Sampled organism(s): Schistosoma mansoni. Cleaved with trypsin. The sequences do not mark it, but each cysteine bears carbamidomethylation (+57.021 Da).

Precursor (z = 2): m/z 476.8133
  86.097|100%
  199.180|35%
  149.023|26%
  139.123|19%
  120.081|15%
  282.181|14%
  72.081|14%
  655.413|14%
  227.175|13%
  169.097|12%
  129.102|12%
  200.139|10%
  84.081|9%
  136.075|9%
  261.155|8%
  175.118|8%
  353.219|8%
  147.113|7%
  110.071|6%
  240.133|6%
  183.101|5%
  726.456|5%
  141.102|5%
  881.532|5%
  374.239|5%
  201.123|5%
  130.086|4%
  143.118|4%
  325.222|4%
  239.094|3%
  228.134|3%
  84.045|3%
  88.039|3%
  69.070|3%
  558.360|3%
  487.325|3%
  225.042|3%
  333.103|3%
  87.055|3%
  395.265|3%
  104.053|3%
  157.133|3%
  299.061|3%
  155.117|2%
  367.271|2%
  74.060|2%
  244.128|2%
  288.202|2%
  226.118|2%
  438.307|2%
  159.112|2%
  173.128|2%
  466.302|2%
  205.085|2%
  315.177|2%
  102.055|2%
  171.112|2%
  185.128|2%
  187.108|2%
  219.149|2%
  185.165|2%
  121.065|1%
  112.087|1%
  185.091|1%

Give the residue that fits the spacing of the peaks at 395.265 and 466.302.
The difference is 71.037, which corresponds to alanine (A), residue mass 71.037.

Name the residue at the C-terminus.
Lysine, K.

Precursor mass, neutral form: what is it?
951.612 Da, i.e. (m/z − 1.00728) × 2.

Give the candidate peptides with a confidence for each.
IIAPALINK
P(correct): 99%

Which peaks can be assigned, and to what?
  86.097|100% imm(L/I)
  199.180|35% a(2)
  149.023|26% ?
  139.123|19% ?
  120.081|15% ?
  282.181|14% int. IAP
  72.081|14% ?
  655.413|14% y(6)
  227.175|13% b(2)
  169.097|12% int. AP
  129.102|12% y(1)-H2O
  200.139|10% int. IN-CO
  84.081|9% imm(K-NH3)
  136.075|9% ?
  261.155|8% y(2)
  175.118|8% ?
  353.219|8% int. IAPA
  147.113|7% y(1)
  110.071|6% ?
  240.133|6% int. APA
  183.101|5% ?
  726.456|5% y(7)
  141.102|5% int. AP-CO
  881.532|5% ?
  374.239|5% y(3)
  201.123|5% ?
  130.086|4% y(1)-NH3
  143.118|4% ?
  325.222|4% ?
  239.094|3% ?
  228.134|3% int. IN
  84.045|3% ?
  88.039|3% ?
  69.070|3% ?
  558.360|3% y(5)
  487.325|3% y(4)
  225.042|3% ?
  333.103|3% ?
  87.055|3% imm(N)
  395.265|3% b(4)
  104.053|3% ?
  157.133|3% int. IA-CO
  299.061|3% ?
  155.117|2% ?
  367.271|2% a(4)
  74.060|2% ?
  244.128|2% y(2)-NH3
  288.202|2% ?
  226.118|2% ?
  438.307|2% a(5)
  159.112|2% ?
  173.128|2% ?
  466.302|2% b(5)
  205.085|2% ?
  315.177|2% ?
  102.055|2% ?
  171.112|2% ?
  185.128|2% int. IA
  187.108|2% ?
  219.149|2% ?
  185.165|2% ?
  121.065|1% ?
  112.087|1% ?
  185.091|1% ?

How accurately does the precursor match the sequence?
The mass error is +0.4 ppm, as the calculated m/z is 476.8131.